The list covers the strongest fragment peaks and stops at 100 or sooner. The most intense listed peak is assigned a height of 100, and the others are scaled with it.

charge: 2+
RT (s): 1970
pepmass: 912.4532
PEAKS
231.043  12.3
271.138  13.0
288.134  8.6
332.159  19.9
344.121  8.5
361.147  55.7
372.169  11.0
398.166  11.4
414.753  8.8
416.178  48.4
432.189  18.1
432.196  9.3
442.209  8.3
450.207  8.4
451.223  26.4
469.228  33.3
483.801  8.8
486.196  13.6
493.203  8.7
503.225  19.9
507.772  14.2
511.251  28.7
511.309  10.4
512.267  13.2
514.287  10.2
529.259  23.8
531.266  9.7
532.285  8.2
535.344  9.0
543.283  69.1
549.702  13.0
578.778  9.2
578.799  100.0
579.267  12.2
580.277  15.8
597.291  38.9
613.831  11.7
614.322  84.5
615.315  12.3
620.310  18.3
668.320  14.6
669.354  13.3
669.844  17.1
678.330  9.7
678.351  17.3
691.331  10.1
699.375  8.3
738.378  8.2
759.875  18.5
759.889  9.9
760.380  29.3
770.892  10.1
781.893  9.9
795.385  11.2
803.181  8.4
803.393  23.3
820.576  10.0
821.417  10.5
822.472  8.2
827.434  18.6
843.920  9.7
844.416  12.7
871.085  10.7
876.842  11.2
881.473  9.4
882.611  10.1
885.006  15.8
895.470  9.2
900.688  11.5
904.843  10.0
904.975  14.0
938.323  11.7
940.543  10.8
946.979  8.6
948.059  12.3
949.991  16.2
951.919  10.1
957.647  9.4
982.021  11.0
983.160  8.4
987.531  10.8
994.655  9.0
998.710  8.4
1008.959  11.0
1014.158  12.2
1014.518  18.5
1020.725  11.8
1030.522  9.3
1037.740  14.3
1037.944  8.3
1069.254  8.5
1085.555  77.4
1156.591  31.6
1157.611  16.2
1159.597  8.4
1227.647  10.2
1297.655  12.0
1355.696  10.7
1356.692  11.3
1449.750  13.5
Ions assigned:
m/z 271.138: int(AAQ)
m/z 398.166: b4-H2O
m/z 416.178: b4
m/z 442.209: b8-H2O²⁺
m/z 451.223: b8²⁺
m/z 469.228: y4
m/z 507.772: b9²⁺
m/z 511.251: b5-H2O
m/z 529.259: b5
m/z 543.283: b10²⁺
m/z 578.799: b11²⁺
m/z 579.267: y5-H2O
m/z 597.291: y5
m/z 614.322: b12²⁺
m/z 668.320: y6
m/z 669.354: b13-H2O²⁺
m/z 669.844: b13-NH3²⁺
m/z 678.351: b13²⁺
m/z 759.875: b14²⁺
m/z 760.380: b14²⁺ M+1
m/z 803.393: b15²⁺
m/z 843.920: b16-H2O²⁺
m/z 844.416: b16-NH3²⁺
m/z 1014.518: b9
m/z 1085.555: b10
m/z 1156.591: b11
m/z 1227.647: b12
m/z 1355.696: b13
m/z 1356.692: b13 M+1
Match: [+42.0106]-SGQTLTDRIAAAQYSVT (confidence 90%)
Modifications: acetylation on the N-terminus | Calculated mass: 1822.9061 Da | Explained intensity: 50% | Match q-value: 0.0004 | From protein: Clathrin coat assembly protein AP180 (Snap91, Q61548) | Position in protein: 2-18 | Protein's organism: Mus musculus | Residues whose order the peaks leave open: S1-T4, T6-R8, V16-T17

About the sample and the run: Material from Mus musculus was analysed. Experimental condition: material: cerebellum; extract: endogenous peptide extract. Peptides analyzed as is, no protease digest. Mass spectrometer: timsTOF HT.